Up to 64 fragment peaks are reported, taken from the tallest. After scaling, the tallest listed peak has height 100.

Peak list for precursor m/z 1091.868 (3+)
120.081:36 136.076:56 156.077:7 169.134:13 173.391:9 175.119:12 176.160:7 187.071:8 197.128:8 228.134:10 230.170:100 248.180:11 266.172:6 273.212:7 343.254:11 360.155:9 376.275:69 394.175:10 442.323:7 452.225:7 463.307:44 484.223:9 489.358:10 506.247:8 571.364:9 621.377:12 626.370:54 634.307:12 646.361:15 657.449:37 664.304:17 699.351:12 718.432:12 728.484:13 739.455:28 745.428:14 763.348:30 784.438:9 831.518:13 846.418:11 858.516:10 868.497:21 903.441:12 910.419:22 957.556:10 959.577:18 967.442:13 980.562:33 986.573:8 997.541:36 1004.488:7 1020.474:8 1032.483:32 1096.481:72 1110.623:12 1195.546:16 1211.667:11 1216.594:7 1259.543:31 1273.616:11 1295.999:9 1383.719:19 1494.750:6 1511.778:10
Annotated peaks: immonium F (120.08); immonium Y (136.08); internal-GE (187.07); internal-VQ (228.13); cleaved tag (230.17); y1 (376.28); y2 (463.31); b2 (506.25); y3 (626.37); b3 (634.31); b4-CH4SO (699.35); y4 (739.46); b4 (763.35); b5-CH4SO (846.42); y5 (868.50); b6-CH4SO (903.44); b5 (910.42); b6 (967.44); y6 (997.54); b7-CH4SO (1032.48); b7 (1096.48); y7 (1110.62); b8-CH4SO (1195.55); y8 (1211.67); b8 (1259.54); y10 (1383.72); y11-NH3 (1494.75); y11 (1511.78)
Sequence: [+229.1629]-M[+15.9949]EQEFGEYFTGVVQGDTIEEIYSK[+229.1629], almost certain
Molecular formula: C141[13C]8H223N29[15N]2O49S | Matched intensity: 66% | Bonds covered: 17 of 23 | Source protein: Disks large 1 tumor suppressor protein (dlg1, P31007) | Protein's organism: Drosophila melanogaster | Observed mass: 3272.582 Da | Order not shown by the fragments: M1-E2, F9-V13, G15-D16

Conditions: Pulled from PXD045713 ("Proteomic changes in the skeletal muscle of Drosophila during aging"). Sample from Drosophila melanogaster. Protease: trypsin. Setup: Orbitrap Fusion, HCD.